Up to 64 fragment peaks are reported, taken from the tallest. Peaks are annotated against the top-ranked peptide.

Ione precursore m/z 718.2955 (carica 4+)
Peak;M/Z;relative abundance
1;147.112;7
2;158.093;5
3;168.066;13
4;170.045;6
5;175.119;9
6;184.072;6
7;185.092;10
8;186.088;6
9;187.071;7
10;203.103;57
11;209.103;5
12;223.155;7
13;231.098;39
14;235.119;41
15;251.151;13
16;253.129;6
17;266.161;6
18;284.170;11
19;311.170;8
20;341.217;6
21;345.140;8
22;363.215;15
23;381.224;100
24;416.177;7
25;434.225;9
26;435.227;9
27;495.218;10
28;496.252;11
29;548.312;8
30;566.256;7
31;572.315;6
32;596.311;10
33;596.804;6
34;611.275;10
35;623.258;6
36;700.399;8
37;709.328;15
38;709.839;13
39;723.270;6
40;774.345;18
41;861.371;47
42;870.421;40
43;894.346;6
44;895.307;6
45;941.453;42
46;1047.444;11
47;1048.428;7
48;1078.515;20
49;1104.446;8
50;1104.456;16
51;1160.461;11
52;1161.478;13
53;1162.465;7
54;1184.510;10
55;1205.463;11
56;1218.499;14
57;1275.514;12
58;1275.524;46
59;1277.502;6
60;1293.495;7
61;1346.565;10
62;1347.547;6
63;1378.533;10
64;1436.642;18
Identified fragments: y1 at 147.11; y2 at 284.17; y3 at 381.22; y4 at 496.25; y5 at 611.28; y6 at 774.35; y7 at 861.37; y9 at 1047.44; y10 at 1104.46; y11 at 1161.48; y12 at 1218.50; y13 at 1275.52; y14 at 1346.57; b2 at 231.10; b3 at 345.14; b4 at 416.18; y2-H2O at 266.16; y3-H2O at 363.22; b17-H2O at 1378.53; a2 at 203.10; internal NA-CO at 158.09; internal NA at 186.09; internal GE at 187.07; internal PH at 235.12
Candidates, best first: {"TENAGDQHGGGGGGGGSGAAGGGGGESYDDPHK": "99%"}
Modified residues: none
Precursor error: +0.3 ppm
Bonds covered: 16 of 32
Organism: Cricetulus griseus
Measured neutral mass: 2869.153 Da

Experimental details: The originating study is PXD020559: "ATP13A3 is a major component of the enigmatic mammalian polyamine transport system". This one is from Cricetulus griseus. Experimental condition: strain: CHO cells; material: cells; extract: membrane fraction. Digestion of the proteins employed trypsin. The peptides were measured on Q Exactive HF. Charge deconvolution was applied to those fragments whose charge was readable.